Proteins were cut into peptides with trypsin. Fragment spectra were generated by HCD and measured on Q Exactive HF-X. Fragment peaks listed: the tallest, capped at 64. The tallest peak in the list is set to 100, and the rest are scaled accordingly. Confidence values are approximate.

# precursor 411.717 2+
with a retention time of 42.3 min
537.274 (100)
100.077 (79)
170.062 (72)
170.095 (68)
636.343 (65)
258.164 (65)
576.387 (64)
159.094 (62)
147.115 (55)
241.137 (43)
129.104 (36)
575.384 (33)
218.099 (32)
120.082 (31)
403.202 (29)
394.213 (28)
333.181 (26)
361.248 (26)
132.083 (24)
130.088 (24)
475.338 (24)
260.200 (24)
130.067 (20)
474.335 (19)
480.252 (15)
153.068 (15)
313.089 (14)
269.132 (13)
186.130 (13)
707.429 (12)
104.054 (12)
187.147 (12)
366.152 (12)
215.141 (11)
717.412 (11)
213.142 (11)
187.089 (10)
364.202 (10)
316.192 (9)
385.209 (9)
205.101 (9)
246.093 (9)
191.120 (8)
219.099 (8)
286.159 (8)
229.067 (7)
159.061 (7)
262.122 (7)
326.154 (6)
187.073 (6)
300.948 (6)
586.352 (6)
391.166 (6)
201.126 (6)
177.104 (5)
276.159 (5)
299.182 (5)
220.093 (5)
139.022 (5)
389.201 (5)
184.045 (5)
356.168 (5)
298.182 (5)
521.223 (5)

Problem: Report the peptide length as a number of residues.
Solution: 7 residues long.

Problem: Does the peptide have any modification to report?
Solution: No reportable modification.

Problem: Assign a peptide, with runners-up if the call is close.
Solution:
1. WVGFGEK (confidence 99%)

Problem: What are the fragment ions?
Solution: 120.082: imm F, 129.104: y1-H2O, 130.088: y1-NH3, 147.115: y1, 159.094: imm W, 258.164: a2, 262.122: internal GFG, 276.159: y2, 286.159: b2, 333.181: y3, 391.166: internal GFGE, 403.202: parent-NH3^2, 480.252: y4, 537.274: y5, 636.343: y6

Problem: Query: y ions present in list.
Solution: y1, y2, y3, y4, y5 and y6.

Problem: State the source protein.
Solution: Signal recognition particle receptor FtsY (ftsY, A0AB35FYC7, Leuconostoc gelidum), residues 360 to 366; the same sequence is also encoded elsewhere (other genes: 1).

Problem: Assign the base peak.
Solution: m/z 537.274 corresponds to y5, i.e. the last 5 residues (GFGEK), charge 1+.